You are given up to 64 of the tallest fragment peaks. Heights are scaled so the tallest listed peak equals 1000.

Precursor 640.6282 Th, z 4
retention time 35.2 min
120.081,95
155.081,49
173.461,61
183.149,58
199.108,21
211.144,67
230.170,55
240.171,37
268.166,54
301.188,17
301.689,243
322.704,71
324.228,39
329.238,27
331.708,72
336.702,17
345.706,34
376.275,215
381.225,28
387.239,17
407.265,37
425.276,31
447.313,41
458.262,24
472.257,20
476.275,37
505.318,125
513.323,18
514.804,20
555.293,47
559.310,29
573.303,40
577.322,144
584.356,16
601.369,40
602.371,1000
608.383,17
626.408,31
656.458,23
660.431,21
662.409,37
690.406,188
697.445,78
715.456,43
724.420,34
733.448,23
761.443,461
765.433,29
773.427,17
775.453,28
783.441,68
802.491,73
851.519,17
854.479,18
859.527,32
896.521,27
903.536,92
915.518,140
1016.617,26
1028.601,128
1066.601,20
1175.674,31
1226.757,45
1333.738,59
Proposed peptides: {"[TMT6plex]-VM[Oxidation]TIAPGLFGTPLLTSLPEK[TMT6plex]": "99%"}
PTMs: a TMT 6/10/11-plex tag on the N-terminus, oxidation on M2 and a TMT 6/10/11-plex tag on K20
Elemental formula: C113[13C]8H201N23[15N]2O32S
Monoisotopic mass: 2558.4799 Da
Precursor error: +1.5 ppm
Explained intensity: 82%
Bond coverage: 16 of 19
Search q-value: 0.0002
Source protein: 3-hydroxyacyl-CoA dehydrogenase type-2 (HSD17B10, Q99714)
Observed mass: 2558.484 Da
Explained peaks: 120.081 (imm. F) | 155.081 (int. PG) | 183.149 (int. PL-CO) | 199.108 (int. TP) | 211.144 (int. PL) | 230.170 (intact tag) | 268.166 (int. PGL) | 301.689 (y3²⁺) | 324.228 (int. PLL) | 329.238 (b1) | 376.275 (y1) | 425.276 (int. TPLL) | 458.262 (b2-H2O) | 472.257 (int. PGLFG) | 476.275 (b2) | 505.318 (y2) | 513.323 (b3-CH4SO) | 559.310 (b3-H2O) | 573.303 (int. PGLFGT) | 577.322 (b3) | 584.356 (y3-H2O) | 602.371 (y3) | 626.408 (b4-CH4SO) | 662.409 (a4) | 690.406 (b4) | 697.445 (y4-H2O) | 715.456 (y4) | 733.448 (a5) | 761.443 (b5) | 802.491 (y5) | 851.519 (b7-CH4SO) | 903.536 (y6) | 915.518 (b7) | 1016.617 (y7) | 1028.601 (b8) | 1175.674 (b9) | 1226.757 (y9) | 1333.738 (b11)

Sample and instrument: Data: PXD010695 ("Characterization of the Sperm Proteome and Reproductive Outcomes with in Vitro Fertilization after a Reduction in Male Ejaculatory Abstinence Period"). Organism(s): Homo sapiens. Enzyme used for proteolysis: trypsin. Fragmentation by HCD; spectra measured on Orbitrap Fusion.